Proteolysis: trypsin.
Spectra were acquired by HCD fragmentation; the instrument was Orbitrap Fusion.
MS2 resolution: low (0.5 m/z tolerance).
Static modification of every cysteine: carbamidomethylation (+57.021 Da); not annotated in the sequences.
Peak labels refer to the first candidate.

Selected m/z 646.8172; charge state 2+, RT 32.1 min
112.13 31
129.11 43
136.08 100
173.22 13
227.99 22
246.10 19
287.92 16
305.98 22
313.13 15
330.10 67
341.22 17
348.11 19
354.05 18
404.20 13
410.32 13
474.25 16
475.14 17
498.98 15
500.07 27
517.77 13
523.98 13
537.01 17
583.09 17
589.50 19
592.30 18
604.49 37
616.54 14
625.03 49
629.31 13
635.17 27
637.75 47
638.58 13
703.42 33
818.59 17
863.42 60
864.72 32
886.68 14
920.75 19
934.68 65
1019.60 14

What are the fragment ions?
404.20 y4; 475.14 y5 +A; 604.49 y6 +E; 703.42 y7 +V; 863.42 y8 +C; 934.68 y9 +A; 818.59 b8; 341.22 b4-18; 227.99 b3-18 or y2-18; 246.10 b3 or y2; 637.75 precursor-18^2

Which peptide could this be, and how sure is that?
TGSLACVEAGTAR [98%]

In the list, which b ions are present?
b8.

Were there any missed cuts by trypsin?
No missed cleavages.

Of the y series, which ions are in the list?
y4, y5, y6, y7, y8 and y9.